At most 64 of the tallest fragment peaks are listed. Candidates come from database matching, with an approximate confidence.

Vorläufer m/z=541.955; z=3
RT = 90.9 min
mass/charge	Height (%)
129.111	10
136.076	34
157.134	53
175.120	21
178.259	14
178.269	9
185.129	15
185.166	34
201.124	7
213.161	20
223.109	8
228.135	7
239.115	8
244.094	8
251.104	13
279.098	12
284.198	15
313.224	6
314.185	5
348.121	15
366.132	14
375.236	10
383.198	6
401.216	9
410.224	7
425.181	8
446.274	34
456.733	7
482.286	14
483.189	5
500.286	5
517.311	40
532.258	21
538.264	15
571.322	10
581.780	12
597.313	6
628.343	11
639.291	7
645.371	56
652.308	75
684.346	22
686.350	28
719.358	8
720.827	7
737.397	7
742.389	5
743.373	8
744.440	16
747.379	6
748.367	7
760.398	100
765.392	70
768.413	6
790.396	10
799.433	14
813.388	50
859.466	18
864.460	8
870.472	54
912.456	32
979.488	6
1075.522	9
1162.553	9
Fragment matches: {"175.12": "y1", "185.17": "internal-LV-CO", "201.12": "internal-TV", "213.16": "internal-LV", "228.14": "internal-LN", "239.12": "b2", "244.09": "internal-DQ", "314.19": "y6-H2O++", "375.24": "y3", "383.20": "b7++", "425.18": "b4", "446.27": "y4", "500.29": "y5-NH3", "517.31": "y5", "538.26": "b5", "628.34": "y6-NH3", "645.37": "y6", "652.31": "b6", "737.40": "a7", "742.39": "y7-H2O", "743.37": "y7-NH3", "747.38": "b7-H2O", "748.37": "b7-NH3", "760.40": "y7", "765.39": "b7", "859.47": "y8", "864.46": "b8", "979.49": "b9"}
ID: THADLNLVDQAATVR
ID confidence: almost certain, 99%
Modifications: none
Calculated mass: 1622.8376 Da
Share of listed intensity explained: 51%
Backbone bonds with an ion: 11 of 14
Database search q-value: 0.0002
Species: Rhizobium etli
Observed mass: 1622.843 Da
Probably co-isolated: ALYDSYVESDGHIR (3+), giving b2 185.13, y4 482.29, y5 597.31, y6 684.35, y7 813.39, y8 912.46, y9 1075.52, y10 1162.55

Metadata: organism=Rhizobium etli CFN 42. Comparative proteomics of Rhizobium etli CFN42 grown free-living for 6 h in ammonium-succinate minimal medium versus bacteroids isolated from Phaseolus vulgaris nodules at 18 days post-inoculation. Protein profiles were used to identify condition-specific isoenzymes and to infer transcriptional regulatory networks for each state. Conditions of this sample: strain: CFN42; material: bacteroids from root nodules; setting: symbiosis with Phaseolus vulgaris; time: 18 days post-inoculation. Digested with trypsin. The fragmentation method was HCD, and the measurements were made on LTQ.